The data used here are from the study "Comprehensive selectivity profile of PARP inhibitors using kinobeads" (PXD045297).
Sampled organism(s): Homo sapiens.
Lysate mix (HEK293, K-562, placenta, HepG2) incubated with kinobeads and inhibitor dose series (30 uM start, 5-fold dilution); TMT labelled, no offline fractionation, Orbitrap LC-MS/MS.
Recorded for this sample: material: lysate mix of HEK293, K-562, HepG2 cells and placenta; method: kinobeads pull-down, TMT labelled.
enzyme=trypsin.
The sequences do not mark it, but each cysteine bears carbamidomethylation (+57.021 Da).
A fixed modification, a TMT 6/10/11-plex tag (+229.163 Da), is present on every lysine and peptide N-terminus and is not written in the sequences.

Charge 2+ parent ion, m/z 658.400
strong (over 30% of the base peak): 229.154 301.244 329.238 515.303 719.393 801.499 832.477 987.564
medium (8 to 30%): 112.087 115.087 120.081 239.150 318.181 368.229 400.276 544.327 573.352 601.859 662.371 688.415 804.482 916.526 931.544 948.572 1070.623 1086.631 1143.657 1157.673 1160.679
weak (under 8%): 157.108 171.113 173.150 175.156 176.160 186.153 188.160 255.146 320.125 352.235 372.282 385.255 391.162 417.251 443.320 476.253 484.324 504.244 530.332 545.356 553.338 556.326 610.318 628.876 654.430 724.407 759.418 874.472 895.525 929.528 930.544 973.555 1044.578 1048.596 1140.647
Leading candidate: VADFGLVRPL, probability 99%
Formula: C59[13C]4H103N14[15N]O15
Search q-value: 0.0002
Measured neutral mass: 1314.785 Da
Explained peaks: 229.154 y2, 385.255 y3, 484.324 y4, 654.430 y6, 801.499 y7, 916.526 y8, 987.564 y9, 329.238 b1, 400.276 b2, 515.303 b3, 662.371 b4, 719.393 b5, 832.477 b6, 931.544 b7, 544.327 b8^2, 368.229 y3-NH3, 1070.623 b8-NH3, 301.244 a1, 372.282 a2, 804.482 a6, 171.113 internal-GL, 318.181 internal-FGL, 320.125 internal-DFG, 391.162 internal-ADFG, 417.251 internal-FGLV, 112.087 Imm-R-NH3, 120.081 Imm-F